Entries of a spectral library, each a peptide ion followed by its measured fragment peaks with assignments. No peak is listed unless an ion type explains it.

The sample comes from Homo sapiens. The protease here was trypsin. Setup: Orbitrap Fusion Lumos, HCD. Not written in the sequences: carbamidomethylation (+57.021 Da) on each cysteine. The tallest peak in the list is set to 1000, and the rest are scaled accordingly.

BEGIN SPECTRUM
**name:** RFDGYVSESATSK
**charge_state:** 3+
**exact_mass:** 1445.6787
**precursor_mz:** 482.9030
120.081,64 <imm F>; 129.102,267 <y1-18>; 130.086,110 <y1-17>;
136.075,624 <imm Y>; 147.112,224 <y1>; 234.144,65 <y2>;
335.192,106 <y3>; 419.202,127 <b3>; 476.225,347 <b4>;
493.262,460 <y5>; 611.293,317 <a5>; 622.304,161 <y6>;
639.288,1000 <b5>; 691.327,75 <y7-18>; 709.336,752 <y7>;
738.360,224 <b6>; 807.376,52 <b7-18>; 808.398,70 <y8>
END SPECTRUM
Confidence in the match: 0.90

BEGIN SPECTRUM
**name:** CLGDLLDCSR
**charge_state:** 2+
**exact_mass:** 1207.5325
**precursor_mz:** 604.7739
133.043,75 <a1>; 158.092,15 <y1-17>; 175.119,68 <y1>;
199.180,27 <int. LL-28>; 227.175,12 <int. LL>; 246.127,670 <a2>;
262.151,16 <y2>; 274.122,143 <b2>; 286.139,24 <int. LGD>;
331.143,69 <b3>; 422.181,100 <y3>; 428.161,17 <b4-18>;
446.170,88 <b4>; 531.258,21 <a5>; 537.208,169 <y4>;
559.253,26 <b5>; 595.771,56 <parent-18^2+>; 650.292,212 <y5>;
763.375,232 <y6>; 878.403,126 <y7>; 917.413,23 <y8-18>;
918.402,17 <y8-17>; 935.423,1000 <y8>; 1048.505,79 <y9>
END SPECTRUM
Confidence in the match: 0.99

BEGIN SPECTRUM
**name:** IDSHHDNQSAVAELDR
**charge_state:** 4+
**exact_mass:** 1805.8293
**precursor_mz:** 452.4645
143.117,187 <int. AV-28>; 158.092,113 <y1-17>; 171.113,104 <int. AV>;
173.092,161 <int. AE-28>; 175.118,831 <y1>; 201.086,180 <int. AE>;
201.123,102 <a2>; 229.118,129 <b2>; 273.119,142 <y2-17>;
290.145,343 <y2>; 401.178,68 <int. NQSA>; 403.229,736 <y3>;
410.172,135 <b7^2+>; 474.202,421 <b8^2+>; 508.712,885 <b9-18^2+>;
514.264,168 <y4-18>; 517.717,467 <b9^2+>; 532.272,718 <y4>;
544.231,612 <b10-18^2+>; 553.236,239 <b10^2+>; 603.309,1000 <y5>;
702.377,199 <y6>; 819.333,104 <b7>; 1105.467,96 <b10>
END SPECTRUM
Confidence in the match: 0.99

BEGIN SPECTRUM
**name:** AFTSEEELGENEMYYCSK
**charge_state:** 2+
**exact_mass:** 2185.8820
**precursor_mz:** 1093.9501
120.080,140 <imm F>; 129.102,42 <y1-18>; 136.075,36 <imm Y>;
147.112,43 <y1>; 171.076,102 <int. TS-18>; 189.086,55 <int. TS>;
191.117,232 <a2>; 199.071,27 <int. SE-18>; 216.134,29 <y2-18>;
217.081,75 <int. SE>; 219.112,265 <b2>; 234.144,209 <y2>;
241.081,66 <int. EE-18>; 243.134,28 <int. EL>; 248.069,29 <int. CS>;
249.123,48 <int. FT>; 259.092,100 <int. EE>; 300.118,89 <int. TSE-18>;
302.150,81 <b3-18>; 318.128,47 <int. TSE>; 320.160,144 <b3>;
324.101,36 <int. YC>; 328.113,42 <int. SEE-18>; 336.153,27 <int. FTS>;
346.124,112 <int. SEE>; 370.125,40 <int. EEE-18>; 375.132,57 <int. NEM>;
376.165,41 <y3-18>; 388.135,56 <int. EEE>; 389.181,98 <b4-18>;
394.175,560 <y3>; 407.192,27 <b4>; 447.173,68 <int. TSEE>;
475.167,63 <int. SEEE>; 508.240,31 <a5>; 518.222,106 <b5-18>;
536.234,58 <b5>; 557.238,685 <y4>; 647.264,100 <b6-18>;
665.276,68 <b6>; 720.301,385 <y5>; 776.308,92 <b7-18>;
794.320,107 <b7>; 851.342,255 <y6>; 889.393,41 <b8-18>;
907.402,63 <b8>; 980.384,121 <y7>; 1205.448,36 <y9-18>;
1223.469,169 <y9>; 1262.481,49 <y10-18>; 1263.474,77 <y10-17>;
1280.490,1000 <y10>; 1336.551,33 <b12>; 1376.559,33 <y11-17>;
1393.573,374 <y11>; 1394.576,399 <y11 13C>; 1504.603,63 <y12-18>;
1522.617,202 <y12>; 1633.646,29 <y13-18>; 1651.658,145 <y13>;
1652.662,225 <y13 13C>; 1780.692,43 <y14>; 1781.698,69 <y14 13C>;
1867.730,49 <y15>; 1868.727,64 <y15 13C>
END SPECTRUM
Confidence in the match: 0.99